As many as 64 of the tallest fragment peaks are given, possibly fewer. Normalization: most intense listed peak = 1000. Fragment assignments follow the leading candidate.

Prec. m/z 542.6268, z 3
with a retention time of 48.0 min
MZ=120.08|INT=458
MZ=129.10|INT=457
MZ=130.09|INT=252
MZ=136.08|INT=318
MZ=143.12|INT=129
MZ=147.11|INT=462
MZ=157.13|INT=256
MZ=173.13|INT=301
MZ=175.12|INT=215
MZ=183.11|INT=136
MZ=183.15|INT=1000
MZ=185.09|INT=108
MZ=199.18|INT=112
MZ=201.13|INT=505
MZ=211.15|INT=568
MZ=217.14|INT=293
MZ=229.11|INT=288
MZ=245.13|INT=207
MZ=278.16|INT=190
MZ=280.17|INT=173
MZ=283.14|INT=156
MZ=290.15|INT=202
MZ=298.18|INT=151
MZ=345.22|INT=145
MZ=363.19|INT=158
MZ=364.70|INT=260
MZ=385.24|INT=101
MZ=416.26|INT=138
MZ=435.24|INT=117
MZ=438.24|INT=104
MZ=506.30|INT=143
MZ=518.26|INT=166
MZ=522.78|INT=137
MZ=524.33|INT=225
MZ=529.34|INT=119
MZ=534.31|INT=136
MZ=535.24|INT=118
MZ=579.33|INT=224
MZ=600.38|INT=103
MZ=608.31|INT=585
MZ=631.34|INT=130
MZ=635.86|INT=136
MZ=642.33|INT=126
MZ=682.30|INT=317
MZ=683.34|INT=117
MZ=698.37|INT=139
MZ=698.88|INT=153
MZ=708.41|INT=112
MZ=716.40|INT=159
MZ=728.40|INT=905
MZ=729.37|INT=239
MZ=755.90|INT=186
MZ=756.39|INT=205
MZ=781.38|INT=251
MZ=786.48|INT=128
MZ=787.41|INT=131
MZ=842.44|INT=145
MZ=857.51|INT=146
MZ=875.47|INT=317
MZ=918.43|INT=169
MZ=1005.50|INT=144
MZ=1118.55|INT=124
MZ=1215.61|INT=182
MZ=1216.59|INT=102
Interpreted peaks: 120.08 immonium F; 129.10 y1-H2O; 130.09 y1-NH3; 147.11 y1; 183.15 a2; 211.15 b2; 280.17 b3-H2O; 298.18 b3; 363.19 y3; 435.24 internal-PSLH; 534.31 internal-PSLHV; 535.24 y5; 608.31 y11++; 682.30 y6; 755.90 y14-H2O++; 781.38 y7; 918.43 y8; 1118.55 y10; 1215.61 y11
What it could be:
* PLSLPSLHVFGDTDK (99%)
Modified residues: none
Calculated monoisotopic mass: 1624.8461 Da
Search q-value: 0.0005
Taxon: Homo sapiens
Measured neutral mass: 1624.859 Da
Residues whose order the peaks leave open: P1-L2, S6-L7, G11-D12, T13-D14

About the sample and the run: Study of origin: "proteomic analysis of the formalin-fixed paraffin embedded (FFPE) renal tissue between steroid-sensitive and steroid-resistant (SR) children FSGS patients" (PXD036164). The specimen is from Homo sapiens. Protease used: trypsin. The spectra come from Q Exactive HF, and fragmentation was by HCD.